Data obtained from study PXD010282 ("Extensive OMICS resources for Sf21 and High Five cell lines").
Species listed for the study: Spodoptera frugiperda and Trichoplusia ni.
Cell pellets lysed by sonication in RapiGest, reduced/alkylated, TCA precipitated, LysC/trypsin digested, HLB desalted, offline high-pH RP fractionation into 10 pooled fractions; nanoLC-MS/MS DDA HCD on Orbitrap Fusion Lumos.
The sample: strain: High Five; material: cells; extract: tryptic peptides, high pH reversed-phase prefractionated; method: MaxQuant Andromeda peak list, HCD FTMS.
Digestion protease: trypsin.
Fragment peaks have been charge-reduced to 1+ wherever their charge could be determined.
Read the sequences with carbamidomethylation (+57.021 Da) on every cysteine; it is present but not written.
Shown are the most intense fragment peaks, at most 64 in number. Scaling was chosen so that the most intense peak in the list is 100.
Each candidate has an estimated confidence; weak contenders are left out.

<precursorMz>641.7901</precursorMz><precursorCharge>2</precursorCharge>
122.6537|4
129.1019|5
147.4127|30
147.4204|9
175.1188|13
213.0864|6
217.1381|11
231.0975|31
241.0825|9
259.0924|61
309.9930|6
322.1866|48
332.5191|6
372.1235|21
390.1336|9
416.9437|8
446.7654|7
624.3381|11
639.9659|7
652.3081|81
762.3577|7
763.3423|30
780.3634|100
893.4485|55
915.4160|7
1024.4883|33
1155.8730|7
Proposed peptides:
* EEMLQSQDFR 0.99
Mods: none; Elemental formula: C53H83N15O20S; Calculated monoisotopic mass: 1281.5660 Da; Share of listed intensity explained: 80%; Bonds covered: 6 of 9; Measured neutral mass: 1281.566 Da; Stretches of unproven order: S6-D8
Annotation: y1 = 175.1188; a2 = 231.0975; b2-H2O = 241.0825; b2 = 259.0924; y2 = 322.1866; b3-H2O = 372.1235; b3 = 390.1336; y5 = 652.3081; y6-H2O = 762.3577; y6-NH3 = 763.3423; y6 = 780.3634; y7 = 893.4485; y8 = 1024.4883